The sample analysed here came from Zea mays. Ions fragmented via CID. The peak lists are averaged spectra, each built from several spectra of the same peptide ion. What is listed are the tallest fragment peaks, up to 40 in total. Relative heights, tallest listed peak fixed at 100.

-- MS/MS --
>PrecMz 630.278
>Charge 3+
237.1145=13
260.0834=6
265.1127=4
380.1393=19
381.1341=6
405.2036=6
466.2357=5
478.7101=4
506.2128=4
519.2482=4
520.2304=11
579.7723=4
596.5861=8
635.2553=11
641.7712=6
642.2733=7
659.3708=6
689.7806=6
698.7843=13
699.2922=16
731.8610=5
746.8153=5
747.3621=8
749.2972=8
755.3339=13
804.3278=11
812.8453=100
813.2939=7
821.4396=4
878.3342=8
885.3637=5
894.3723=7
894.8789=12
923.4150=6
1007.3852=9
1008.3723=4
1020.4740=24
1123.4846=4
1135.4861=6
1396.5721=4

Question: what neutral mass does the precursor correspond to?
1887.812 Da; that is (m/z − 1.00728) times 3.

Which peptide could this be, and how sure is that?
TYDLNFKEENN(+0.98)DGSNK
Certainty: 0.90
Other contenders: TYDLNFKEEN(+0.98)NDGSNK 0.05
Localization is not certain.

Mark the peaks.
m/z 237.1145: a2+
m/z 260.0834: int DGS
m/z 265.1127: b2+
m/z 380.1393: b3+
m/z 405.2036: y4+
m/z 506.2128: int YDLN
m/z 519.2482: int NFKE
m/z 520.2304: y5+
m/z 596.5861: y15+++
m/z 635.2553: y6+
m/z 641.7712: y11++
m/z 642.2733: y11++ M+1
m/z 689.7806: y12-H2O++
m/z 698.7843: y12++
m/z 699.2922: y12++ M+1
m/z 746.8153: y13-NH3++
m/z 749.2972: y7+
m/z 755.3339: y13++
m/z 804.3278: y14-NH3++
m/z 812.8453: y14++
m/z 878.3342: y8+
m/z 885.3637: y15-H2O++
m/z 894.3723: y15++
m/z 894.8789: y15++ M+1
m/z 1007.3852: y9+
m/z 1008.3723: y9+ M+1
m/z 1123.4846: b9-NH3+
m/z 1135.4861: y10+
m/z 1396.5721: y12+